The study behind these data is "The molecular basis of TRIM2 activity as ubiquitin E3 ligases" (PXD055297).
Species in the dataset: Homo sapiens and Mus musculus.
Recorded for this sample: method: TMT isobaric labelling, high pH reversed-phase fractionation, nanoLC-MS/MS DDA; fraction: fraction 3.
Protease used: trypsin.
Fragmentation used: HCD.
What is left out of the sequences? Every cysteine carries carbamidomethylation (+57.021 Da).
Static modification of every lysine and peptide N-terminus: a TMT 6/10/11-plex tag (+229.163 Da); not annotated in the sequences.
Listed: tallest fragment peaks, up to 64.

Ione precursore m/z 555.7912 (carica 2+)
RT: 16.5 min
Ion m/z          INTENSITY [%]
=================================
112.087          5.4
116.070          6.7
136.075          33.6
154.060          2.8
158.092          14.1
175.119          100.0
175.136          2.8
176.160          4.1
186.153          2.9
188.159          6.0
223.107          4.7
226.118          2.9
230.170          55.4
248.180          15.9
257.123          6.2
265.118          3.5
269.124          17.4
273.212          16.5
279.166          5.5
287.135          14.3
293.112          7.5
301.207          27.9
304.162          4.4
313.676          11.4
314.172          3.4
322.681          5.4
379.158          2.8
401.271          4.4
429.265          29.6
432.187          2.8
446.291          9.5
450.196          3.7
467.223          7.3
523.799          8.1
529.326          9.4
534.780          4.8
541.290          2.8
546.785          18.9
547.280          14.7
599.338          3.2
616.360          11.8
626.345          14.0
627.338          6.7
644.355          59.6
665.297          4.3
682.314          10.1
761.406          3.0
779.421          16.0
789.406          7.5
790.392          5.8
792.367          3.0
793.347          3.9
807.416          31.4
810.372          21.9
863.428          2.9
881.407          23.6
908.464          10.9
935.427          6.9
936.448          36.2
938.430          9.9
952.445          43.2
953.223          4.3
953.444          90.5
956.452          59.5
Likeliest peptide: AQQSYER (confidence 99%)
Precursor mass error: +0.9 ppm
Share of listed intensity explained: 57%
Bond coverage: 5 of 6
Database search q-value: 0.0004
Order not shown by the fragments: Q3-S4
Ions assigned:
  175.119 y1
  304.162 y2
  467.223 y3
  682.314 y5
  810.372 y6
  301.207 b1
  429.265 b2
  644.355 b4
  807.416 b5
  158.092 y1-NH3
  287.135 y2-NH3
  450.196 y3-NH3
  792.367 y6-H2O
  793.347 y6-NH3
  626.345 b4-H2O
  789.406 b5-H2O
  790.392 b5-NH3
  273.212 a1
  401.271 a2
  529.326 a3
  616.360 a4
  779.421 a5
  546.785 prec-H2O^2
  547.280 prec-NH3^2
  257.123 int(QQ)
  265.118 int(YE-CO)
  293.112 int(YE)
  379.158 int(QSY)
  112.087 immonium R-NH3
  136.075 immonium Y
  230.170 tag ion